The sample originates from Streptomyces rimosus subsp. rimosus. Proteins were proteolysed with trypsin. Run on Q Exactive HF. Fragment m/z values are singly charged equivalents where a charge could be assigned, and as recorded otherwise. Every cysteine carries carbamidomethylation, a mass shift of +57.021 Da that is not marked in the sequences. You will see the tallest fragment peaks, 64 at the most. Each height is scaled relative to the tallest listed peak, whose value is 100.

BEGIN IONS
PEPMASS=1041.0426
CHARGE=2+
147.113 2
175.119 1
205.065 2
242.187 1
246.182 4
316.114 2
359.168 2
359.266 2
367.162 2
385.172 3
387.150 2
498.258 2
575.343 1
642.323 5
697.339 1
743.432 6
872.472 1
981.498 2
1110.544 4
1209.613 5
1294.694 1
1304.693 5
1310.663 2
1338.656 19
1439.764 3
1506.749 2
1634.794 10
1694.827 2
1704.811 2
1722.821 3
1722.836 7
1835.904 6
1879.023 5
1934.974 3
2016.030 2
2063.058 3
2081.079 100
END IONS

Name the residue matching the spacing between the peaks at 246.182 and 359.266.
Gap of 113.084 observed, consistent with residue mass 113.084 for leucine or isoleucine (L/I).

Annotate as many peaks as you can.
ion	m/z
y(1)	147.113
y(2)	246.182
y(3)	359.266
y(5)	575.343
y(7)	743.432
y(8)	872.472
y(13)	1439.764
y(17)	1879.023
b(3)	359.168
b(6)	642.323
b(9)	981.498
b(10)	1110.544
b(11)	1209.613
b(12)	1338.656
b(14)	1506.749
b(16)	1722.821
b(17)	1835.904
b(18)	1934.974
b(16)-H2O	1704.811
a(12)	1310.663
a(16)	1694.827
parent	2081.079
internal-EPAS	385.172
internal-PASEI	498.258
internal-PLEEVE	697.339

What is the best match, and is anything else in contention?
SDRPSVPLEEVEPASEIVK
Assignment confidence: 99%